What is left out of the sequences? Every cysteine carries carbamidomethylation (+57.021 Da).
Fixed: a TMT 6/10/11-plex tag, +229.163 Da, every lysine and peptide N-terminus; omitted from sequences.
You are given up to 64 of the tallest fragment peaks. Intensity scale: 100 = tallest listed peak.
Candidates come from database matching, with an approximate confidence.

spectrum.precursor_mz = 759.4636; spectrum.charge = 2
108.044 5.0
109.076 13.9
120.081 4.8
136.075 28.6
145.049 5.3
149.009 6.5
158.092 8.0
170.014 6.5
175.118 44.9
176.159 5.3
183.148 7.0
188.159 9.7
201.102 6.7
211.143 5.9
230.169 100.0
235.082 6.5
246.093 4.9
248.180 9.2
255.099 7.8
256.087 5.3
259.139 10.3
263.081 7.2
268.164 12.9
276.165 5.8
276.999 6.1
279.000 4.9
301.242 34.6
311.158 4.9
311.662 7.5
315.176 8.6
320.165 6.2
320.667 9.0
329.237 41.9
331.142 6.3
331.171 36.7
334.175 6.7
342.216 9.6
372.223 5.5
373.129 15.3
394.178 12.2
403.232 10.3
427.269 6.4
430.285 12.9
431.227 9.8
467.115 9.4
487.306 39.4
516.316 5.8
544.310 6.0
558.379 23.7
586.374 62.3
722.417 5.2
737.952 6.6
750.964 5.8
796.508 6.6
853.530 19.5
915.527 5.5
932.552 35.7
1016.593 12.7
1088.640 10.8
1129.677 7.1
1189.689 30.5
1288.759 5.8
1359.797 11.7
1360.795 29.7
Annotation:
* 230.169 = intact tag
* 586.374 = b4
* 175.118 = y1
* 329.237 = b1
* 487.306 = b3
* 932.552 = y8
* 301.242 = a1
* 1189.689 = y11
* 136.075 = immonium Y
* 558.379 = a4
* 853.530 = b7
* 268.164 = PLG internal
* 430.285 = b2
* 1016.593 = b8
* 1088.640 = y10
* 259.139 = y2-NH3
* 431.227 = PLGY internal
* 158.092 = y1-NH3
* 1129.677 = b9
* 183.148 = PL-CO internal
* 334.175 = LGY internal
* 796.508 = b6
* 544.310 = PLGYL internal
* 211.143 = PL internal
* 276.165 = y2
* 516.316 = y9²⁺
* 915.527 = y8-NH3
* 372.223 = y3-NH3
* 722.417 = y6
Best candidate: VTGVPLGYLLTR, almost certain
Mods: only the fixed ones
Chemical formula: C68[13C]4H121N16[15N]O18
Mass error: -3.5 ppm
Bond coverage: 10 of 11
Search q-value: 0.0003
Taxon: Mus musculus
Precursor neutral mass: 1516.913 Da
Stretches of unproven order: P5-L6

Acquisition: Sample from Mus musculus. Affinity purification of biotin-tagged PI3K p110δ from primary mouse CD4+ T cells, compared with control purifications from BirA-only mice, identifies the p110δ interactome. Purifications from unstimulated and TCR-stimulated cells were compared, and the interactome of naïve CD4+ T cells was compared with that of IL-2-expanded T cell blasts. Three independent experiments were TMT10plex-labelled and pooled. Recorded for this sample: material: CD4+ T cell blasts; extract: streptavidin affinity purification; mixed: p110δ-AviTag vs control pull-down, unstimulated vs TCR-stimulated. Digest: trypsin. MS/MS on Q Exactive Plus, fragmentation by HCD.